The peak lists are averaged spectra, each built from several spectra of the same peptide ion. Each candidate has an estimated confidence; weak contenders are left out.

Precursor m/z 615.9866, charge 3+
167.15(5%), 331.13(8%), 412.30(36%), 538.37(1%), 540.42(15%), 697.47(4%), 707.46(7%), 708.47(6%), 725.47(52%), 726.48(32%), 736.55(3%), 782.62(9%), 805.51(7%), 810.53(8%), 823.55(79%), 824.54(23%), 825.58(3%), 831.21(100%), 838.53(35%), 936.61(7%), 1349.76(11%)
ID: GQPPVSNTEIPSVIDHR
Confidence: 0.90
Modified residues: none; Chemical formula: C79H128N24O27; Share of listed intensity explained: 64%; Residues the ladder does not order: G1-Q2, P4-E9, P11-V13, I14-R17
Fragment annotation: y4 = 540.42, y7 +PSV = 823.55, y7^2 = 412.30, y8 +I = 936.61, y14^2 = 782.62, y15^2 +P = 831.21, y7-H2O = 805.51, y12-H2O = 1349.76, y7 isotope = 824.54

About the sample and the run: The sample was taken from Zea mays. Fragmentation type: HCD. Fragment m/z values are accurate only to about 0.5.